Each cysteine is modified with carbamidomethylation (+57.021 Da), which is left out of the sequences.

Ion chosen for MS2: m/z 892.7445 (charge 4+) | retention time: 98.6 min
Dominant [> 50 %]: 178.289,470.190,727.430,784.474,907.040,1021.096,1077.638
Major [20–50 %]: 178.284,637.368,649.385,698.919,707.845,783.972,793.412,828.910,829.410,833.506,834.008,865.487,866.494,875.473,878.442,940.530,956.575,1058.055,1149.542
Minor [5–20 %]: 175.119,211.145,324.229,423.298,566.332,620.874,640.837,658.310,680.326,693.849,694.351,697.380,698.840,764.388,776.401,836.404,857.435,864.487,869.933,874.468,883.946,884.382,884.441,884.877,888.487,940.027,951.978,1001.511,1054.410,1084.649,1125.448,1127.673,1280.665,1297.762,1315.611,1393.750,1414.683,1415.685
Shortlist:
* VTHQMLFNTDQVIEVFVIGVGGVGGALLEQLKR [highly likely]
Elemental formula: C161H263N43O46S | Error: +5.8 ppm | Share of listed intensity explained: 59% | Bond coverage: 15 of 32 | Taxon: Escherichia coli | Precursor neutral mass: 3566.949 Da | Order not shown by the fragments: V1-F7, T9-Q11, G22-V23, G24-K32
Fragment ions:
mz,ion
175.12,y1
1084.65,y10
620.87,y12 2+
1297.76,y13
649.39,y13 2+
698.92,y14 2+
727.43,y15 2+
783.97,y16 2+
833.51,y17 2+
907.04,y18 2+
956.58,y19 2+
1021.10,y20 2+
1077.64,y21 2+
866.49,y25 3+
857.44,b7
1315.61,b11
658.31,b11 2+
1414.68,b12
707.85,b12 2+
764.39,b13 2+
828.91,b14 2+
878.44,b15 2+
951.98,b16 2+
1001.51,b17 2+
1058.06,b18 2+
698.84,b12-H2O 2+
869.93,b15-NH3 2+
888.49,p-NH3 4+
784.47,y16 2+ M+1
829.41,b14 2+ M+1
834.01,y17 2+ M+1
1415.69,b12 M+1

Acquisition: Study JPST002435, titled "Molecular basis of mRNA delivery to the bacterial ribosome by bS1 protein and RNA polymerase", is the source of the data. The sample comes from Escherichia coli. Digested with trypsin. Instrument: Orbitrap Fusion Lumos (fragmentation by HCD).